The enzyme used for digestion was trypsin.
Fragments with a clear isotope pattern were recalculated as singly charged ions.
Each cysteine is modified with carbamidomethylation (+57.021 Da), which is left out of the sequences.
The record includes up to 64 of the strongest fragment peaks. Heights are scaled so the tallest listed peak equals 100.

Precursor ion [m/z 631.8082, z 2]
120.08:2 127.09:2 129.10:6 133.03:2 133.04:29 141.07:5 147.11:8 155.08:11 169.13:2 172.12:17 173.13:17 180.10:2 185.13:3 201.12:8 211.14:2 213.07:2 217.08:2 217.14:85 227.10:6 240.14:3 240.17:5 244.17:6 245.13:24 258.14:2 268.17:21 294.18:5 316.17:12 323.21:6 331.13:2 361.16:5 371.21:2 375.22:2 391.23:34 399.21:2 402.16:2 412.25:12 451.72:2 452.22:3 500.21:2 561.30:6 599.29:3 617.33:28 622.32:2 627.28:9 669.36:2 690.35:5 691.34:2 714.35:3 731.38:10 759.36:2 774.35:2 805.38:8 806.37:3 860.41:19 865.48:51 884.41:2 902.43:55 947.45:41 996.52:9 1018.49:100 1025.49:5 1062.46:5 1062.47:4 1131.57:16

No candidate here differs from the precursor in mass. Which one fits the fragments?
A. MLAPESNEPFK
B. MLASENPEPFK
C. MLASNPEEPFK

MLASENPEPFK, choice B. Counting the matched b and y ions gives 8 for A, 11 for B and 9 for C.

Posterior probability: 0.99
Peaks accounted for:
1018.49: y9
217.14: a2
947.45: y8
391.23: y3
617.33: y5
245.13: b2
860.41: y7
1131.57: y10
316.17: b3
731.38: y6
147.11: y1
227.10: internal PE
129.10: y1-H2O
294.18: y2
185.13: internal LA
714.35: y6-NH3
402.16: internal ASEN
217.08: internal SE
331.13: internal SEN
120.08: F immonium